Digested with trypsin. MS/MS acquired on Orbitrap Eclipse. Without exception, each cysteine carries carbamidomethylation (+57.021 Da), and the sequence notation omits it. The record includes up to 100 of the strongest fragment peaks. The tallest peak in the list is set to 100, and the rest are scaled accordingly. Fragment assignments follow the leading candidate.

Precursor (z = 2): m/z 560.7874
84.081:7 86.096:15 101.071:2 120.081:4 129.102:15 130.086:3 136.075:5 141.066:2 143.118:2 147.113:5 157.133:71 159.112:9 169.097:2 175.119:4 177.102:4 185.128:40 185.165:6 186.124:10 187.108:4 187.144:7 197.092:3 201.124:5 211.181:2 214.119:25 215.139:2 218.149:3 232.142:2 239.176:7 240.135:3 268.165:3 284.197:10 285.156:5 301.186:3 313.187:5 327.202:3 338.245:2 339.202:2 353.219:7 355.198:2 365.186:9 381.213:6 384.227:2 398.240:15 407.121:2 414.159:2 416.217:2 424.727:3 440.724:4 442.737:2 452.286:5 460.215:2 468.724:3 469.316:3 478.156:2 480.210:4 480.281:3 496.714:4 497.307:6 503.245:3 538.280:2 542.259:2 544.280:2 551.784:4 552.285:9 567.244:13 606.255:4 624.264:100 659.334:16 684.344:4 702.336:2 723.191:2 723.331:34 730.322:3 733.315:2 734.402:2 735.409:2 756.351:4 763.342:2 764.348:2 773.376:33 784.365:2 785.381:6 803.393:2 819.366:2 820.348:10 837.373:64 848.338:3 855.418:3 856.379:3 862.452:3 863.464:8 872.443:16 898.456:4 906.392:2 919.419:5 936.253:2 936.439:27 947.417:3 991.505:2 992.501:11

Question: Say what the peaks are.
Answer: 84.081 = imm(K-NH3) | 86.096 = imm(L/I) | 129.102 = y1-H2O+ | 130.086 = y1-NH3+ | 147.113 = y1+ | 157.133 = a2+ | 185.128 = b2+ | 186.124 = VN-CO internal | 201.124 = y2-NH3+ | 214.119 = VN internal | 218.149 = y2+ | 284.197 = b3+ | 301.186 = y3-CH4SO+ | 313.187 = VNV internal | 327.202 = LVN internal | 365.186 = y3+ | 381.213 = b4-NH3+ | 398.240 = b4+ | 407.121 = GSDM(ox) internal | 460.215 = y9-NH3++ | 468.724 = y9++ | 469.316 = a5+ | 480.210 = y4+ | 480.281 = b5-NH3+ | 497.307 = b5+ | 503.245 = y5-CH4SO+ | 551.784 = p-H2O++ | 567.244 = y5+ | 606.255 = y6-H2O+ | 624.264 = y6+ | 659.334 = y7-CH4SO+ | 723.331 = y7+ | 773.376 = y8-CH4SO+ | 819.366 = y8-H2O+ | 820.348 = y8-NH3+ | 837.373 = y8+ | 872.443 = y9-CH4SO+ | 919.419 = y9-NH3+ | 936.439 = y9+

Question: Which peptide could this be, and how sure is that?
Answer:
1. ALVNVGSDM(ox)AK (99%)

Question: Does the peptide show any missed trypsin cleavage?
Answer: The peptide contains none.

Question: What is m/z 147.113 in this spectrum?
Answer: mz=147.113; ion=y1+; description=the last residue (K), charge 1+